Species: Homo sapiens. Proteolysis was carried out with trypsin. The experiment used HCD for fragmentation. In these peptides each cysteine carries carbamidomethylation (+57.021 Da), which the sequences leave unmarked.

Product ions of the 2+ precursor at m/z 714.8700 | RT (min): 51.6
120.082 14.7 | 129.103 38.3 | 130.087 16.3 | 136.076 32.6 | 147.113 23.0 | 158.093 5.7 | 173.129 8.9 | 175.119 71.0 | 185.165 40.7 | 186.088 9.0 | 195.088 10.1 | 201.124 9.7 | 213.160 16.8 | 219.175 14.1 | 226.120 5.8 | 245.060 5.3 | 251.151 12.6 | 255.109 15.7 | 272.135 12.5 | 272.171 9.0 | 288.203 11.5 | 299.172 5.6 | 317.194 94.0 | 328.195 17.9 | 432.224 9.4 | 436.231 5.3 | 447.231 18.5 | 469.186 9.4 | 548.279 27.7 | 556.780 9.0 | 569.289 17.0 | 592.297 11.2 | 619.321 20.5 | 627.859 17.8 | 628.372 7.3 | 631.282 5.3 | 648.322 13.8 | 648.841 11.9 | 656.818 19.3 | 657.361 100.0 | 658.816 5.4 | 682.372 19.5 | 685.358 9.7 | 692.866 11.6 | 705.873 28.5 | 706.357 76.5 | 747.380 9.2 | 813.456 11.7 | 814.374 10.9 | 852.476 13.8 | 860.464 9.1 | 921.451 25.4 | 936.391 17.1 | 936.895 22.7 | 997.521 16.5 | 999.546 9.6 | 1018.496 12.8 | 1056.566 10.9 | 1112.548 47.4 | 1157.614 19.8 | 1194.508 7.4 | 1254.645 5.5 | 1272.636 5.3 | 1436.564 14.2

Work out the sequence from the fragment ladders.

The neutral mass of the precursor (m/z 714.8700, 2+) is 1427.725 Da.

y series (read from the C-terminus; start 19.018, water plus a proton):
y1 175.119: +156.101 = R
y3 317.194: +142.075 = a gap consistent with A + A
y4 432.224: +115.030 = D
y5 569.289: +137.065 = H
y6 682.372: +113.083 = L/I
y8 852.476: +170.104 = a gap that fits A + V, or G + L/I (order open)
y9 999.546: +147.070 = F
y10 1056.566: +57.020 = G
y11 1157.614: +101.048 = T
How far from the last y ion to MH+? 271.12 = a gap that fits D + R (order open)

b series from the N-terminal end, starting value H+ (1.007):
b2 272.135: +271.128 = a gap that fits D + R (order open)
b 648.322: +376.187 = unidentified residues
b 747.380: +99.058 = V
b 860.464: +113.084 = L/I
b 997.521: +137.057 = H
b 1112.548: +115.027 = D
Step from the final b ion to the whole peptide (MH+ - H2O): 298.17 = unidentified residues

Given the precursor mass, the b ion at 648.322 and the y ion at 852.476 break bonds that are 71.06 apart: A

These singly charged ions give only part of the sequence: [271.128 Da]TGFAVLHD[142.075 Da]R. L = Leu or Ile.

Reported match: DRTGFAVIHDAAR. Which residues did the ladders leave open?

- DR: calculated 271.128, observed 271.128
- AA: calculated 142.074, observed 142.075
Its calculated mass is 1427.727 Da, and the precursor gives 1427.725.

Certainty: secure
Ions assigned:
657.361  y12++
317.194  y3+
706.357  p-NH3++
175.119  y1+
1112.548  b10+
185.165  int. VI-CO
705.873  p-H2O++
1157.614  y11+
682.372  y6+
569.289  y5+
213.160  int. VI
997.521  b9+
255.109  b2-NH3+
120.082  imm F
648.322  b6+
852.476  y8+
251.151  int. IH
272.135  b2+
648.841  y12-NH3++
592.297  b11++
1056.566  y10+
999.546  y9+
432.224  y4+
747.380  b7+
860.464  b8+
556.780  b10++
158.093  y1-NH3+
1254.645  b12+
631.282  b6-NH3+